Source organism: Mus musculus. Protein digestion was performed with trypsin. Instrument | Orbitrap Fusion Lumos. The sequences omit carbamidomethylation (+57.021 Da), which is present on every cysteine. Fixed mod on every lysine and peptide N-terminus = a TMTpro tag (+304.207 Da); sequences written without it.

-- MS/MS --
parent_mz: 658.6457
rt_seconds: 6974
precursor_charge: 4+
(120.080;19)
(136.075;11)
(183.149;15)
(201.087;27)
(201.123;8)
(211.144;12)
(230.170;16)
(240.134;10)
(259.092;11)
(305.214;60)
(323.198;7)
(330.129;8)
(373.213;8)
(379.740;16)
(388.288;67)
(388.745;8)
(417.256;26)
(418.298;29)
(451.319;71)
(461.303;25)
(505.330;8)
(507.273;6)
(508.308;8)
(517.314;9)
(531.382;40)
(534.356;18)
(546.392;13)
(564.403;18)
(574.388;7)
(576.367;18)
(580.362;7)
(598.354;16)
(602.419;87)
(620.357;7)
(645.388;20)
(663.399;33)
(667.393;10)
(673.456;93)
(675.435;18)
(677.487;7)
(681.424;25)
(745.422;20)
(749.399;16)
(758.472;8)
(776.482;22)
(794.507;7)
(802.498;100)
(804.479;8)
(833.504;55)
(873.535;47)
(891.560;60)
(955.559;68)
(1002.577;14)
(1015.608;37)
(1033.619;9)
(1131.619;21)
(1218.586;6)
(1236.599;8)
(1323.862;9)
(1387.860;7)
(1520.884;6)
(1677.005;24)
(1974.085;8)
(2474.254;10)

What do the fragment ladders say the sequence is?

Precursor m/z 658.6457, charge 4+, neutral mass 2630.554 Da.

y fragments, read from the C-terminus, starting with one water and one proton (19.018):
y1 451.319: +432.301 = K(+304.21)
y2 598.354: +147.035 = M(+15.99)
y3 745.422: +147.068 = F
y5 955.559: +210.137 = possibly L/I + P (order not shown)
y6 1387.860: +432.301 = K(+304.21)
Whole peptide (MH+) minus the last y ion: 1243.70 = an open gap

The b series is read from the N-terminus and starts from a proton (1.007):
b1 418.298: +417.291 = L/I with the terminal +304.21
b2 531.382: +113.084 = L/I
b3 602.419: +71.037 = A
b4 673.456: +71.037 = A
b5 802.498: +129.042 = E
b6 873.535: +71.037 = A
b7 1002.577: +129.042 = E
b8 1131.619: +129.042 = E
b10 1677.005: +545.386 = possibly K(+304.21) + L/I (order not shown)

The complement of y 1387.860 lies 113.09 from b 1131.619: L/I

Reading, N- to C-terminus: LLAAEAEELK[210.137]FM(+15.99)K (unresolved stretches are given as masses). Leu and Ile weigh the same, so both are written L.

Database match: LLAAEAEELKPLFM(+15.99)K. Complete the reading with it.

The gap of 210.137 is PL, calculated 210.137.
Its calculated mass is 2630.554 Da, and the precursor gives 2630.554.

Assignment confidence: very strong
Fragment assignments:
- b5, 802.50
- b4, 673.46
- b3, 602.42
- y1, 451.32
- y5, 955.56
- intact tag, 305.21
- y5-CH4SO, 891.56
- b6, 873.54
- b2, 531.38
- b1, 418.30
- internal-AE, 201.09
- y3-CH4SO, 681.42
- b10, 1677.01
- b8, 1131.62
- y3, 745.42
- imm. F, 120.08
- y2-CH4SO, 534.36
- internal-ELK, 675.44
- y2, 598.35
- internal-PL-CO, 183.15
- b7, 1002.58
- internal-LK, 546.39
- internal-PL, 211.14
- internal-EE, 259.09
- y6-CH4SO, 1323.86
- y3++, 373.21
- internal-EAE, 330.13
- internal-EELK, 804.48
- y6, 1387.86
- y4-CH4SO, 794.51